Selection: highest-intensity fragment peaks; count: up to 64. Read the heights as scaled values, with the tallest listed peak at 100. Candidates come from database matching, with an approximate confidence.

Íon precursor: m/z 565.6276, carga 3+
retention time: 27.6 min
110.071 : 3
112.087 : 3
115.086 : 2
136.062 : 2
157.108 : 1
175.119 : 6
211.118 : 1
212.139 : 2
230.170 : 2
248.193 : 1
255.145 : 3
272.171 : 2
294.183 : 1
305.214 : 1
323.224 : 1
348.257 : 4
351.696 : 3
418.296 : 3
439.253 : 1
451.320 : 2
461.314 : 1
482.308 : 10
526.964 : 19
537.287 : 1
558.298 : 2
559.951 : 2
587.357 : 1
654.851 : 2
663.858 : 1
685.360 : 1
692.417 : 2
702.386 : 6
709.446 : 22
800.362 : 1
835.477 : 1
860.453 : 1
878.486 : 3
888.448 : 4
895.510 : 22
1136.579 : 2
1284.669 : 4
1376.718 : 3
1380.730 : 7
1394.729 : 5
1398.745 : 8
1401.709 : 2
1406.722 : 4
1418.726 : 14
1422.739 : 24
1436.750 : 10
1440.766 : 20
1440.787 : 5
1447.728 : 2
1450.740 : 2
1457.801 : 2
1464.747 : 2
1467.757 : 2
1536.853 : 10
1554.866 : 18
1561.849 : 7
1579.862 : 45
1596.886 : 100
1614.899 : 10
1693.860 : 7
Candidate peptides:
- [TMTpro]-RGS[Phospho]DGEARPLPR 99%
PTMs: a TMTpro tag on the N-terminus and phosphorylation on S3; Mass error: +1.4 ppm; Matched intensity: 22%; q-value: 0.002; Protein match: APC regulator of WNT signaling pathway 2 (Apc2, A0ABK0LAD0); Protein positions: 2211-2222; Taxon: Rattus norvegicus; Measured neutral mass: 1693.861 Da; Residues the ladder does not order: G2-D4, G5-E6, A7-R8, P9-L10
Peak labels: {"imm(R-NH3)": 112.087, "y1-H2O+": 157.108, "y1+": 175.119, "y2-NH3+": 255.145, "y2+": 272.171, "b3-H3PO4++": 294.183, "whole tag": 305.214, "b4-H3PO4++": 351.696, "y8-H2O++": 439.253, "b1+": 461.314, "y4+": 482.308, "b8-H3PO4++": 558.298, "p-NH3+++": 559.951, "b3-H3PO4+": 587.357, "y6-NH3+": 692.417, "b4-H3PO4+": 702.386, "y6+": 709.446, "b4+": 800.362, "y8-NH3+": 878.486, "b6-H3PO4+": 888.448, "y8+": 895.510, "y11-H3PO4+": 1136.579}

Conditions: In terms of species, the sample is from Rattus norvegicus. Conditions of this sample: material: hippocampus; time: aged (70 weeks old at start); extract: phosphopeptide enrichment; tmt mix: ethanol gavage and water gavage rats; fraction: 4. The proteins had been digested by trypsin. MS used: Q Exactive HF.